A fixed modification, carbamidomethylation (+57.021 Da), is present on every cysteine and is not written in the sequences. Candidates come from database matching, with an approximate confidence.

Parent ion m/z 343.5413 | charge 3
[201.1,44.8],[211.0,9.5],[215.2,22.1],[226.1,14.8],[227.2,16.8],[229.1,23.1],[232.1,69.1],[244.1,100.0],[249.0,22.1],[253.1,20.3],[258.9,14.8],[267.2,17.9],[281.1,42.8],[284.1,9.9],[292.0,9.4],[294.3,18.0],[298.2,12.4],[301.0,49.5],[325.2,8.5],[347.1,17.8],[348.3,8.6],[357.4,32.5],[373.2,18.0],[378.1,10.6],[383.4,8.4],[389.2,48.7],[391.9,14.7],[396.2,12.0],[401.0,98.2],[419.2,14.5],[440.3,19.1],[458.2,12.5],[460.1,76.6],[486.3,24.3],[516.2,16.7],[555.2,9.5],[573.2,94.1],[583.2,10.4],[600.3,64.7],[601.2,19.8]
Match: EVSLNIK[+70.0419]R
Estimated probability: 85%
Competing matches: other - 15%
PTMs: butyrylation on K7
Formula: C45H81N13O14
Error: -0.5 ppm
Intensity explained: 36%
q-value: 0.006
Protein match: Small ribosomal subunit protein uS13 (rpsM, P20282)
Location: 72-79
Measured neutral mass: 1027.602 Da
Residues whose order the peaks leave open: E1-V2, K7-R8
Labelled peaks:
[201.1,44.8] = a_2+ or y_4+++,[211.0,9.5] = b_2-H2O+,[215.2,22.1] = b_4++,[226.1,14.8] = unknown,[227.2,16.8] = unknown,[229.1,23.1] = b_2+,[232.1,69.1] = unknown,[244.1,100.0] = unknown,[249.0,22.1] = unknown,[253.1,20.3] = unknown,[258.9,14.8] = unknown,[267.2,17.9] = unknown,[281.1,42.8] = unknown,[284.1,9.9] = unknown,[292.0,9.4] = unknown,[294.3,18.0] = unknown,[298.2,12.4] = b_3-H2O+,[301.0,49.5] = y_4++,[325.2,8.5] = unknown,[347.1,17.8] = unknown,[348.3,8.6] = unknown,[357.4,32.5] = y_5++,[373.2,18.0] = y_2+,[378.1,10.6] = unknown,[383.4,8.4] = unknown,[389.2,48.7] = unknown,[391.9,14.7] = unknown,[396.2,12.0] = unknown,[401.0,98.2] = y_6++,[419.2,14.5] = unknown,[440.3,19.1] = unknown,[458.2,12.5] = unknown,[460.1,76.6] = unknown,[486.3,24.3] = y_3+,[516.2,16.7] = unknown,[555.2,9.5] = unknown,[573.2,94.1] = unknown,[583.2,10.4] = unknown,[600.3,64.7] = y_4+,[601.2,19.8] = y_4+ M+1

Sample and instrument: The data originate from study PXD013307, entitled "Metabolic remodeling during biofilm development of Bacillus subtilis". Sampled organism(s): Bacillus subtilis subsp. subtilis NCIB 3610 = ATCC 6051 = DSM 10. Cell pellets lysed in 6 M guanidine HCl with heating, methanol precipitation, reduction/alkylation (TCEP/CAA) in urea, overnight trypsin digestion, Strata-X desalting; peptides analysed by nanoLC-MS/MS on Orbitrap instruments. Experimental condition: strain: NCIB 3610; material: pellicle biofilm cells; time: 28 h. Cleavage enzyme: trypsin. The data were collected using HCD fragmentation. Fragment masses are of low resolution, good to about 0.5 m/z.